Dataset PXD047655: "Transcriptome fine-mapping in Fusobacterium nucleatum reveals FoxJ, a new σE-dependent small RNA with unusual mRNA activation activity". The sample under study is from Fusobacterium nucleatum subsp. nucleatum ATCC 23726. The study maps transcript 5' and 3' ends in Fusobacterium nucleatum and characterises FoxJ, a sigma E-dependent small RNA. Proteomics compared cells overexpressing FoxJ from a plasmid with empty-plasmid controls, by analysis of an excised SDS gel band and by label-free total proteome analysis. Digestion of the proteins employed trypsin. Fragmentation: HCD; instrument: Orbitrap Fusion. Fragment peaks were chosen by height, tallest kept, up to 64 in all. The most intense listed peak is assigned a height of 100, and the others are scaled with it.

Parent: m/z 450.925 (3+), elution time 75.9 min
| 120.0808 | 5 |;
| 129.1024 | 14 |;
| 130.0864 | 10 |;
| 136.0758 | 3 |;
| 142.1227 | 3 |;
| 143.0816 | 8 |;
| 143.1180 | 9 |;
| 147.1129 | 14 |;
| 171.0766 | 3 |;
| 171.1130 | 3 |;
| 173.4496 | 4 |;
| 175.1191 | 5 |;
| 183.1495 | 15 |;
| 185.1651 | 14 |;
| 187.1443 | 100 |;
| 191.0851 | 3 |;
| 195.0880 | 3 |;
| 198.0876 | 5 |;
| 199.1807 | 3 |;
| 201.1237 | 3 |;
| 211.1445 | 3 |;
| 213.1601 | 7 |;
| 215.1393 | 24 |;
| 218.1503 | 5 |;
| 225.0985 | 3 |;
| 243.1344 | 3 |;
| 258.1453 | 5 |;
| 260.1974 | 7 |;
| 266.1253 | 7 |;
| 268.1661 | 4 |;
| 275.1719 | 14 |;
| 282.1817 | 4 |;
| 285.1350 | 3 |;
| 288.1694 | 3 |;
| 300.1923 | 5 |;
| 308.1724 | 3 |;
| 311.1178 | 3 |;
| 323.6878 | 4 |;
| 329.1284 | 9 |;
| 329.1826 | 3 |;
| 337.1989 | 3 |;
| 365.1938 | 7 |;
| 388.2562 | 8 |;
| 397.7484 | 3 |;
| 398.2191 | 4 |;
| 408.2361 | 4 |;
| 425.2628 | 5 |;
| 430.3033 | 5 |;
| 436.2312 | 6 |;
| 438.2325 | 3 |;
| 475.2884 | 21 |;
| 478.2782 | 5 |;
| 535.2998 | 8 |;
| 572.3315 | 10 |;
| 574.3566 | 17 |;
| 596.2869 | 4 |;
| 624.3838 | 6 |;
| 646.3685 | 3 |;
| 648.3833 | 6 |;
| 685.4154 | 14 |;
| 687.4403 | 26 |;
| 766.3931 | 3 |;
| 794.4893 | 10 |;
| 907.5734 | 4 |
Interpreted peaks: 147.1129 (y(1) +K) | 260.1974 (y(2) +L) | 430.3033 (y(4) +AV) | 624.3838 (y(6) +GH) | 794.4893 (y(8) +GL) | 397.7484 (y(8)++) | 907.5734 (y(9) +L) | 408.2361 (y(12)+++ +SMP) | 129.1024 (y(1)-H2O) | 130.0864 (y(1)-NH3) | 198.0876 (b(2)-H2O) | 329.1284 (b(3)-H2O) | 596.2869 (b(6)-H2O) | 766.3931 (b(8)-H2O)
Candidate sequences:
- QSMPLGLGHAVLK | very strong
Modified residues: none
Monoisotopic mass: 1349.7489 Da
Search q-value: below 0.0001
Taxon: Fusobacterium nucleatum
Observed mass: 1349.753 Da
Residues the ladder does not order: S2-P4, G6-L7, G8-H9, A10-V11